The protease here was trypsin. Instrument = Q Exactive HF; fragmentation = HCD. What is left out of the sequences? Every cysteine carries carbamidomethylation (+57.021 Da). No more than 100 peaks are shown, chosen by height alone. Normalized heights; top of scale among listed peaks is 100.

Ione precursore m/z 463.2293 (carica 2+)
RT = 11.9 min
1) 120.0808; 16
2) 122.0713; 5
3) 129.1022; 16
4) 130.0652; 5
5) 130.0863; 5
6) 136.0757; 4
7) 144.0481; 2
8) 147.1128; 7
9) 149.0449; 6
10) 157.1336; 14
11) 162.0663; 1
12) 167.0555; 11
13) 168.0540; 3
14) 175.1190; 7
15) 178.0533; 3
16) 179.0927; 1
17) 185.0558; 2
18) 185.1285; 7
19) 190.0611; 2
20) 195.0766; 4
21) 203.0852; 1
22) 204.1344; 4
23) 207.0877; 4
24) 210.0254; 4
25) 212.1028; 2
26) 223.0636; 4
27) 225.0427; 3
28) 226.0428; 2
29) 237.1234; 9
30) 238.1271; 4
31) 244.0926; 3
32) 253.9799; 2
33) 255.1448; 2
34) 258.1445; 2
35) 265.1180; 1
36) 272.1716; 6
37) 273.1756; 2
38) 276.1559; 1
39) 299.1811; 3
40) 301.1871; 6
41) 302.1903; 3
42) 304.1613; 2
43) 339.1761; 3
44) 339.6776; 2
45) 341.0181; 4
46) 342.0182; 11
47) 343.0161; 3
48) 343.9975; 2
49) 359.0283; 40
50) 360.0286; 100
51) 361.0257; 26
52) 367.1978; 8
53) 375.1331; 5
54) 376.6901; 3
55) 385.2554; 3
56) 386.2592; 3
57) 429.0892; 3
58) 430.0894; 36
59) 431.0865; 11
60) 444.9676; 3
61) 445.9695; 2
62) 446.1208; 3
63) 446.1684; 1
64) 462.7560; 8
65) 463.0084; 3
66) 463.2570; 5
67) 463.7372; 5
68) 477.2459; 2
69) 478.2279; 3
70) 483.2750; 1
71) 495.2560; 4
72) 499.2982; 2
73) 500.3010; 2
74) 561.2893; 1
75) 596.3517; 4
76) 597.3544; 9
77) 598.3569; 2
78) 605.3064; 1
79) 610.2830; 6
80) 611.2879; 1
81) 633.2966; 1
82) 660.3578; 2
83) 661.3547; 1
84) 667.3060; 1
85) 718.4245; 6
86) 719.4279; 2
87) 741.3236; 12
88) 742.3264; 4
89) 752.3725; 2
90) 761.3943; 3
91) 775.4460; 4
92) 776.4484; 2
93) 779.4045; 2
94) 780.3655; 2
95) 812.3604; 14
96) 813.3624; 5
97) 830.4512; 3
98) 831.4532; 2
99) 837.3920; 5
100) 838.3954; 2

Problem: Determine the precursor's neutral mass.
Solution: Mass (neutral) 924.444 Da, computed as (m/z − 1.00728) × 2.

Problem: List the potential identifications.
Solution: IAMDQYGK 0.99

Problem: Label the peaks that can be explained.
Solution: y1-18 129.1022, y1-17 130.0863, imm. Y 136.0757, y1 147.1128, a2 157.1336, b2 185.1285, y2 204.1344, y3 367.1978, y4-18 477.2459, y4-17 478.2279, y4 495.2560, y5 610.2830, y5+i 611.2879, y6 741.3236, y6+i 742.3264, y7 812.3604, y7+i 813.3624

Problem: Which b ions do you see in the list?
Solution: b2.